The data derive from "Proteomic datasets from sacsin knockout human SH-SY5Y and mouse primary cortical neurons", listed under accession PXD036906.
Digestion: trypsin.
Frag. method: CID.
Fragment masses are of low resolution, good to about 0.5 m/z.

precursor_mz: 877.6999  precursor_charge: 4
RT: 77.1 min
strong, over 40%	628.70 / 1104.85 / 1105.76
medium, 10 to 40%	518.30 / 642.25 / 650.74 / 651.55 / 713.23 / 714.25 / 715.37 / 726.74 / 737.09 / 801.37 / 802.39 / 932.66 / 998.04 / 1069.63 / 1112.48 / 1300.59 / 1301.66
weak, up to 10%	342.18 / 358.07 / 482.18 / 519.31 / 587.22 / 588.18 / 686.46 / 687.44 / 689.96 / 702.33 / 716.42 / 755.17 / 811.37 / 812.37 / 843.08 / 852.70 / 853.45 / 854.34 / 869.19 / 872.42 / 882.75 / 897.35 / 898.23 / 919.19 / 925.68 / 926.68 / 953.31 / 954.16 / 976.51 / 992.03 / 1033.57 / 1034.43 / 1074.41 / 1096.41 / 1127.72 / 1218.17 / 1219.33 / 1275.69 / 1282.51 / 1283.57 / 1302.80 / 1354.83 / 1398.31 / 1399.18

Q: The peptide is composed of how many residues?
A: Length: 29 residues.

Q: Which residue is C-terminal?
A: R (arginine).

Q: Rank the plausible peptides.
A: [TMT6plex]-QSEQPVK[TMT6plex]PVGPVMDDAAPEDSASPVSQQR [99%]

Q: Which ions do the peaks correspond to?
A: 518.30 is y4; 714.25 is y6; 801.37 is y7; 872.42 is y8; 1300.59 is y12; 650.74 is y12 2+; 686.46 is y13 2+; 358.07 is b1; 702.33 is b4; 628.70 is b7 2+; 726.74 is b9 2+; 755.17 is b10 2+; 1104.85 is b17 2+; 1282.51 is y12-H2O; 1283.57 is y12-NH3; 519.31 is y4 M+1; 715.37 is y6 M+1; 802.39 is y7 M+1

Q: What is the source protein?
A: TP53-binding protein 1 (Tp53bp1, P70399), residues 1074 to 1102; number of other genes with the same peptide: 1.

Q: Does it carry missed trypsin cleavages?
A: No site was missed.

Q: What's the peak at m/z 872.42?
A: At m/z 872.42: y8, corresponding to the last 8 residues (ASPVSQQR), charge 1+.